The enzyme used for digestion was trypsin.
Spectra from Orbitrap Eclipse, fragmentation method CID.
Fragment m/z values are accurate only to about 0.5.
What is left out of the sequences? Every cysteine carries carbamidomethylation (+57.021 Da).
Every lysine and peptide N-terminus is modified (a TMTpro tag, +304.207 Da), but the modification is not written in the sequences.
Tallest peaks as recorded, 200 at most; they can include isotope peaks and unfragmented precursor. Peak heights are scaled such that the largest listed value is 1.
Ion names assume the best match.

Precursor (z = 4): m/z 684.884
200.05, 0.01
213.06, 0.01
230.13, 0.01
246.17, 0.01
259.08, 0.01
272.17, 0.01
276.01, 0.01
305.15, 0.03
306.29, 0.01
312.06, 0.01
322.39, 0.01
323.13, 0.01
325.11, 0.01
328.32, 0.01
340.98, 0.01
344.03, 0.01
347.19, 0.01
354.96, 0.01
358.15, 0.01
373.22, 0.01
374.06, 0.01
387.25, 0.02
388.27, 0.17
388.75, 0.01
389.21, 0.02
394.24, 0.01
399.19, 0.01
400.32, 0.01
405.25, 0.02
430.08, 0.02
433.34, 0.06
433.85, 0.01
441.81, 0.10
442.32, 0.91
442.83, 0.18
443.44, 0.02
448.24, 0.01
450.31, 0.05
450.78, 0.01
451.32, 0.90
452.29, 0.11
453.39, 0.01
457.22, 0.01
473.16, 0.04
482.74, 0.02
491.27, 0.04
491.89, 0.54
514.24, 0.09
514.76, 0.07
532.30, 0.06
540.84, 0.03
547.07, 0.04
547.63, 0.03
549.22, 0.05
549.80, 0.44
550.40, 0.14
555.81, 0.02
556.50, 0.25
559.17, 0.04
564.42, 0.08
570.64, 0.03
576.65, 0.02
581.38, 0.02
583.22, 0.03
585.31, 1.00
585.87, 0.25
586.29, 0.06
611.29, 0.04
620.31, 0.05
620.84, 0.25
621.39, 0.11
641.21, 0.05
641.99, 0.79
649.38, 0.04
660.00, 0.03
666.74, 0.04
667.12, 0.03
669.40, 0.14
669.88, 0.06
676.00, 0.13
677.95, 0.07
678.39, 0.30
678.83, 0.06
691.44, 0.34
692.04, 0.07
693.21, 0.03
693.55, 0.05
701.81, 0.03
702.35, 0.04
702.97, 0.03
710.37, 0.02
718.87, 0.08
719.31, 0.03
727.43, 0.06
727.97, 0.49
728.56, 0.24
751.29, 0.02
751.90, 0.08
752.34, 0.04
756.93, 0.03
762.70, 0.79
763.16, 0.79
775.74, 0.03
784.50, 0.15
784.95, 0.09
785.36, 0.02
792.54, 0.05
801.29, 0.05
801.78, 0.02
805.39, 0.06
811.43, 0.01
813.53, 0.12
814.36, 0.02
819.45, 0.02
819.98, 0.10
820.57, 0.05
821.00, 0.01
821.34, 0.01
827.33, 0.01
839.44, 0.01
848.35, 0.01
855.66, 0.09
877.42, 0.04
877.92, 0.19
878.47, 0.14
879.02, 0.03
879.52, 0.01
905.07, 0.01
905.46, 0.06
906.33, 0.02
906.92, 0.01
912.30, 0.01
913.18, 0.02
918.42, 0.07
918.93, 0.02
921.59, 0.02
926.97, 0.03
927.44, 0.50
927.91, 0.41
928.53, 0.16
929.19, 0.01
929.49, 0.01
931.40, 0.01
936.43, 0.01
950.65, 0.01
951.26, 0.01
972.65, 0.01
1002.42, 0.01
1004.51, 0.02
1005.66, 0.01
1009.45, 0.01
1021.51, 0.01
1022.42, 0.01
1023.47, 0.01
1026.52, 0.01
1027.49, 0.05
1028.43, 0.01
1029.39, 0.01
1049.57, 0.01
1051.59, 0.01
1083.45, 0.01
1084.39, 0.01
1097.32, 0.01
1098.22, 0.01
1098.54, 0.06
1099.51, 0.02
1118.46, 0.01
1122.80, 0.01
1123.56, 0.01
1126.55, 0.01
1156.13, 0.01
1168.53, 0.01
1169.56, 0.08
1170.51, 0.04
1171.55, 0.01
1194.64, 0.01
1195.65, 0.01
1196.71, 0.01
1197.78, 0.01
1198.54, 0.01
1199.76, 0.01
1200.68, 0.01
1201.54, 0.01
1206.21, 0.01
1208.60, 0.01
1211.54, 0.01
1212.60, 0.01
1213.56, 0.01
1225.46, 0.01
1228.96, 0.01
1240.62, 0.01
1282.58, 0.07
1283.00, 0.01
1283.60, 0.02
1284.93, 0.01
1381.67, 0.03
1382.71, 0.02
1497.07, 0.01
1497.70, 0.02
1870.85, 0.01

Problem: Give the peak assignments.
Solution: 585.31 [b8 2+] | 442.32 [y2 2+] | 451.32 [y1] | 641.99 [b9 2+] | 491.89 [y3 2+] | 927.44 [b14 2+] | 727.97 [y7 2+] | 549.80 [b7 2+] | 691.44 [b10 2+] | 678.39 [y6 2+] | 620.84 [y5 2+] | 556.50 [y4 2+] | 877.92 [b13 2+] | 784.50 [y8 2+] | 813.53 [b12 2+] | 452.29 [y1 iso1] | 819.98 [y9 2+] | 514.24 [b6 2+] | 855.66 [y10 2+] | 1169.56 [b8] | 1282.58 [b9] | 1098.54 [b7] | 1027.49 [b6] | 1170.51 [b8 iso1] | 1381.67 [b10] | 583.22 [b2] | 1099.51 [b7 iso1] | 1382.71 [b10 iso1] | 1028.43 [b6 iso1]

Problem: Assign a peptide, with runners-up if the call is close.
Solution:
#1 DYSEEVAALVDEEVKK: almost certain, 99%